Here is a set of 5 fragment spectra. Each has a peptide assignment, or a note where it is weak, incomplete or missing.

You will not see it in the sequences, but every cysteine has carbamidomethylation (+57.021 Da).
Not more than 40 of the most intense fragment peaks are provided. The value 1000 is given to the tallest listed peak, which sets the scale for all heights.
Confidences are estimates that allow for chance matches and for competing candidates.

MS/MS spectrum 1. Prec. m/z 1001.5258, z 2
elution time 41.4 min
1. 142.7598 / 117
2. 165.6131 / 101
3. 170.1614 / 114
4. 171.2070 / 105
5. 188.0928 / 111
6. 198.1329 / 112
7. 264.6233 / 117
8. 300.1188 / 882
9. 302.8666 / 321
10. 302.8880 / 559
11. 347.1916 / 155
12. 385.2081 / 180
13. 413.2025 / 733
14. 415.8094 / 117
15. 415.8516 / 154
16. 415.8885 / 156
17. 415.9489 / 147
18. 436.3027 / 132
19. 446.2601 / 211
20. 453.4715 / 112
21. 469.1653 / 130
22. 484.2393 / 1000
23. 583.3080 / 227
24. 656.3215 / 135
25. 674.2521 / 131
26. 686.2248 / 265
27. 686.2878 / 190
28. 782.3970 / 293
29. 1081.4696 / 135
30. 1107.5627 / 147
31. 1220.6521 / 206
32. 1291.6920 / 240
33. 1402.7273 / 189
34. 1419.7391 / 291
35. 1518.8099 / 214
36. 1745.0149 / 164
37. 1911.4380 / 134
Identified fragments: y3+ (347.1916), y4+ (446.2601), y10+ (1107.5627), y11+ (1220.6521), y12+ (1291.6920), y13+ (1419.7391), y14+ (1518.8099), b3+ (300.1188), b4+ (413.2025), b5+ (484.2393), b6+ (583.3080), b8+ (782.3970), y13-NH3+ (1402.7273), a4+ (385.2081)
Peptide candidates:
#1 (+26)-SGELAVQALDQFATVVEAK, 90%
Mods: an acetaldehyde adduct on the N-terminus; Calculated monoisotopic mass: 2001.0419 Da; Cleavages seen: 9 of 18; From protein: Very long-chain specific acyl-CoA dehydrogenase, mitochondrial (Acadvl, P50544); Stretches of unproven order: S1-E3, D10-V15, E17-K19

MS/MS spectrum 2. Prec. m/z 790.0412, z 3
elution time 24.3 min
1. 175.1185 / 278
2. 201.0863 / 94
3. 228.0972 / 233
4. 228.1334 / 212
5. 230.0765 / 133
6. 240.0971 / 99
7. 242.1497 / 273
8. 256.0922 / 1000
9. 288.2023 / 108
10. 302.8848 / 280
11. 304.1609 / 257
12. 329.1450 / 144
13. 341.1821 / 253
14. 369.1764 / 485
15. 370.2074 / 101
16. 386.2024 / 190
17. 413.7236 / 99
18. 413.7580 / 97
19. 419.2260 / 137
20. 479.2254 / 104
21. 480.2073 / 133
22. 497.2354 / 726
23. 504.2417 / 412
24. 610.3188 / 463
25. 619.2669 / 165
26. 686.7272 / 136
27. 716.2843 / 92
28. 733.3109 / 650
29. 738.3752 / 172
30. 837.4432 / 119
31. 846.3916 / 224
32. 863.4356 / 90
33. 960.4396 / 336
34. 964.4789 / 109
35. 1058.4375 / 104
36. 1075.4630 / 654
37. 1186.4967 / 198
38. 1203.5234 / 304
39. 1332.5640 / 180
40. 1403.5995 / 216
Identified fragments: y1+ (175.1185), y2+ (304.1609), y4+ (504.2417), y5+ (619.2669), y6+ (733.3109), y7+ (846.3916), y8+ (960.4396), y9+ (1075.4630), y10+ (1203.5234), y11+ (1332.5640), y12+ (1403.5995), b2+ (256.0922), b3+ (369.1764), b4+ (497.2354), b5+ (610.3188), b6+ (738.3752), b7+ (837.4432), y6-NH3+ (716.2843), y9-NH3+ (1058.4375), y10-NH3+ (1186.4967), b4-H2O+ (479.2254), b4-NH3+ (480.2073), a2+ (228.0972), a3+ (341.1821), internal AE (201.0863), internal QV (228.1334), internal DN (230.0765), internal LQ (242.1497), internal QAE (329.1450), internal QLQ (370.2074)
Peptide candidates:
#1 (+26)-NDLQLQVQAEQDNLNDAEER, 85%
Mods: an acetaldehyde adduct on the N-terminus; Calculated monoisotopic mass: 2367.0939 Da; Cleavages seen: 17 of 19; From protein: Myosin-6 (Myh6, Q02566); Stretches of unproven order: N1-D2, A17-E18

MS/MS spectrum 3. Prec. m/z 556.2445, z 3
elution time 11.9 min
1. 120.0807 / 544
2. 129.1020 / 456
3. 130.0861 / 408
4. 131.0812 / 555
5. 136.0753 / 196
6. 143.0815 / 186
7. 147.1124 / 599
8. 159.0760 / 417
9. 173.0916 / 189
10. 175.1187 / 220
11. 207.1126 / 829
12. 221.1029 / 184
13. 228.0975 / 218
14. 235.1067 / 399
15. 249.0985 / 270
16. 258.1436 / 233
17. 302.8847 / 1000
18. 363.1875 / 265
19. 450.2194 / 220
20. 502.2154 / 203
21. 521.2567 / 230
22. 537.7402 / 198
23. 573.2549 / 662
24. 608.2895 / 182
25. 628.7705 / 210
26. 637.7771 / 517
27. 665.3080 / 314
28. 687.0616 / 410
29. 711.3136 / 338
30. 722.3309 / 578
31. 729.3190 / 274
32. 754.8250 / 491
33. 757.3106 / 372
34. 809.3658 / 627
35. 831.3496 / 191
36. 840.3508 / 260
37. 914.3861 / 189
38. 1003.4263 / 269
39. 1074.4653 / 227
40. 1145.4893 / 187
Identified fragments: no ion series assigned
Peptide candidates: not identified

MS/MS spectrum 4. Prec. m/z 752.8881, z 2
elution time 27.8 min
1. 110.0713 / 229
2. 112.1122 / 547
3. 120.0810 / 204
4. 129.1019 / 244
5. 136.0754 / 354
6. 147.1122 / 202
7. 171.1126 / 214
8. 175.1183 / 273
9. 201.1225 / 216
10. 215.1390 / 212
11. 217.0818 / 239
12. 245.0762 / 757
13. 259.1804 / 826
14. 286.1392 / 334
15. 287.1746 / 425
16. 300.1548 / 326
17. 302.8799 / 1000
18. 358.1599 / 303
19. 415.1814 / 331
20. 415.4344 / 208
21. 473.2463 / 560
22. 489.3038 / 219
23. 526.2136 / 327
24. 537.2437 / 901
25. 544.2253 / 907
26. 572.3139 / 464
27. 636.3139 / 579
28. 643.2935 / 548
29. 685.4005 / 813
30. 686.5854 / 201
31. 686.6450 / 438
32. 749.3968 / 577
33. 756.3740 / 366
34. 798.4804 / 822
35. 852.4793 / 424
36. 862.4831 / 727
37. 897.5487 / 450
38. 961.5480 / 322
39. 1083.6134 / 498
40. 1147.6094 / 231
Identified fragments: y1+ (175.1183), y5+ (537.2437), y6+ (636.3139), y7+ (749.3968), y8+ (862.4831), y9+ (961.5480), y11+ (1147.6094), b2+ (245.0762), b3+ (358.1599), b4+ (415.1814), b5+ (544.2253), b6+ (643.2935), b7+ (756.3740), y5-CH4SO+ (473.2463), y6-CH4SO+ (572.3139), y7-CH4SO+ (685.4005), y8-CH4SO+ (798.4804), y9-CH4SO+ (897.5487), y11-CH4SO+ (1083.6134), b5-H2O+ (526.2136), a2+ (217.0818), internal IG (171.1126), internal DIG (286.1392), internal IGE (300.1548)
Peptide candidates:
#1 (ac)-SDIGEVILVGGM(ox)TR, 85%
Mods: acetylation on the N-terminus and oxidation on M12; Calculated monoisotopic mass: 1503.7603 Da; Cleavages seen: 9 of 13; From protein: Stress-70 protein, mitochondrial (Hspa9, P38647); Stretches of unproven order: S1-D2, G10-T13

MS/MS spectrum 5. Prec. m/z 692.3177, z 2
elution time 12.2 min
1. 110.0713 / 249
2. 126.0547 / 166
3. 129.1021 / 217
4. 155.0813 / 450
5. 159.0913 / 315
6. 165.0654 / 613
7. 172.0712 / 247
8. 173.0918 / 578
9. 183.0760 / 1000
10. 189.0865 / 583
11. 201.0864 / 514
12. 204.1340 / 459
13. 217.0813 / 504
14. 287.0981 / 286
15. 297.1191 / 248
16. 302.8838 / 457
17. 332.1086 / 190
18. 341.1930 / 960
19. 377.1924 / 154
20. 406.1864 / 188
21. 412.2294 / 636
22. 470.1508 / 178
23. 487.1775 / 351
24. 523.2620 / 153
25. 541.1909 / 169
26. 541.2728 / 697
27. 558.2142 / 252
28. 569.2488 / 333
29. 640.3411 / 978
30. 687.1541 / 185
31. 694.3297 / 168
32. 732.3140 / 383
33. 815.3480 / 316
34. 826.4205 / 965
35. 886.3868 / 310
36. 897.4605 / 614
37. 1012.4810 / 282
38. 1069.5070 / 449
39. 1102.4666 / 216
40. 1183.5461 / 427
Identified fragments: y2+ (204.1340), y3+ (341.1930), y4+ (412.2294), y5+ (541.2728), y6+ (640.3411), y7+ (826.4205), y8+ (897.4605), y9+ (1012.4810), y10+ (1069.5070), y11+ (1183.5461), b2+ (201.0864), b5+ (487.1775), b6+ (558.2142), y1-H2O+ (129.1021), y5-H2O+ (523.2620), b2-H2O+ (183.0760), b3-H2O+ (297.1191), b5-NH3+ (470.1508), b6-NH3+ (541.1909), a2+ (173.0918), internal NG (172.0712), internal NGD (287.0981), immonium H (110.0713), immonium W (159.0913)
Peptide candidates:
#1 (ac)-ASNGDAWVEAHGK, 80%

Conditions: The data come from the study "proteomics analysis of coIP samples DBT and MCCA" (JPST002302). The sample derives from Mus musculus. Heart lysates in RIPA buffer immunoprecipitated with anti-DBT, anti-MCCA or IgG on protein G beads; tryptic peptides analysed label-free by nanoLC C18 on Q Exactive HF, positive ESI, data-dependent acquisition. Peptides were generated by digestion with trypsin. Fragmentation = HCD.